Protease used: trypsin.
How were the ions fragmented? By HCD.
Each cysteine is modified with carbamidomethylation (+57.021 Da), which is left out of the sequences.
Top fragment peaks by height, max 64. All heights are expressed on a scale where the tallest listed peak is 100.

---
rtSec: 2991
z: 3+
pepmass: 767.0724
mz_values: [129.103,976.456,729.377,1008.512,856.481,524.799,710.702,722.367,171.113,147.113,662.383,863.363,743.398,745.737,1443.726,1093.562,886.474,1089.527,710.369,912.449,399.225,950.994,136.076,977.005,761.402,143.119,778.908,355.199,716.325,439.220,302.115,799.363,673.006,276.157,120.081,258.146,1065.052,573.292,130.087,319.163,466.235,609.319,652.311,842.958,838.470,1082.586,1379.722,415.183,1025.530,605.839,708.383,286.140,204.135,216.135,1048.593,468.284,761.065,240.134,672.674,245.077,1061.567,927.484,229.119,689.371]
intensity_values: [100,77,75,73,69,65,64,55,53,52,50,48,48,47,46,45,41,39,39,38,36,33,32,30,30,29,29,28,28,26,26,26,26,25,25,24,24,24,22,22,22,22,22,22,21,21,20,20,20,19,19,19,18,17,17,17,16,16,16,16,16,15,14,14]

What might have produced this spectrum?
LGLDESKLPEKIIM[+15.9949]NYYEK - very high, 99%

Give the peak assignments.
y1+ (147.113), y2+ (276.157), y3+ (439.220), y5+ (716.325), y6+ (863.363), y7+ (976.456), y8+ (1089.527), y9++ (609.319), y11+ (1443.726), y11++ (722.367), y12++ (778.908), y13++ (842.958), y14++ (886.474), y15++ (950.994), y16++ (1008.512), y16+++ (672.674), y17++ (1065.052), y17+++ (710.369), y18++ (1093.562), y18+++ (729.377), b2+ (171.113), b4+ (399.225), b7+ (743.398), b8+ (856.481), b10+ (1082.586), b11++ (605.839), b12++ (662.383), y1-H2O+ (129.103), y1-NH3+ (130.087), y2-H2O+ (258.146), y6-CH4SO+ (799.363), y7-CH4SO+ (912.449), y8-CH4SO+ (1025.530), y11-CH4SO+ (1379.722), y18-CH4SO++ (1061.567), b8-H2O+ (838.470), a2+ (143.119), precursor-CH4SO+++ (745.737), precursor-H2O+++ (761.065), precursor-NH3+++ (761.402), int SK (216.135), int LD (229.119), int DE (245.077), int GLD (286.140), int PEK (355.199), int GLDE (415.183), int KLPE (468.284), immonium Y (136.076), y16+++ iso1 (673.006), y17+++ iso1 (710.702)